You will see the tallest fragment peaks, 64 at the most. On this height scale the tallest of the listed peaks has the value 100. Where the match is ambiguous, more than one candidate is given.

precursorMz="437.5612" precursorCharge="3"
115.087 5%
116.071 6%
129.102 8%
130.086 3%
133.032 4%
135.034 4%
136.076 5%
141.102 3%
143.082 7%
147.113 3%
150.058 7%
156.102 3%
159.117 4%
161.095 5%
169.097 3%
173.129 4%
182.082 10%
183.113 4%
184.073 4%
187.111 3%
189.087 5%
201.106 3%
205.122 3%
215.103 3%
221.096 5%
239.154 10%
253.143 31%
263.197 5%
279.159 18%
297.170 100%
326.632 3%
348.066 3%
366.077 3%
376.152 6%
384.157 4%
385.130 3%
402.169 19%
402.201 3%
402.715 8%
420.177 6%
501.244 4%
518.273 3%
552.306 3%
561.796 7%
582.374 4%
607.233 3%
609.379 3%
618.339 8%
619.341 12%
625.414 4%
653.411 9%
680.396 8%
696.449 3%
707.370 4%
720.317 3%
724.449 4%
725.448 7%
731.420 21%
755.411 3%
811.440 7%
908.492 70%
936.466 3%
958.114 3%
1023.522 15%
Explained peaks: y1 at 147.113 | y4 at 552.306 | y5 at 680.396 | y6 at 811.440 | y7 at 908.492 | y8 at 1023.522 | y9++ at 561.796 | b2 at 189.087 | y1-H2O at 129.102 | y1-NH3 at 130.086 | imm Y at 136.076
Proposed sequence: STVDPMKLYEK, 0.99
Modified residues: none
Molecular formula: C58H95N13O19S
Monoisotopic mass: 1309.6588 Da
Share of listed intensity explained: 24%
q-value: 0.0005
Precursor neutral mass: 1309.662 Da
Order not shown by the fragments: S1-T2, L8-E10

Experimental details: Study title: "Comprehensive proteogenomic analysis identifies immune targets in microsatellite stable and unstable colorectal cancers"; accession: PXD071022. Species sampled: Homo sapiens. Recorded for this sample: material: primary tumor tissue (colon); clinical group: gastrointestinal stromal tumor; extract: HLA class I peptides (W6/32 immunoprecipitation). No digest: the peptides were measured without adding a protease. Mass spectrometer: Orbitrap Ascend.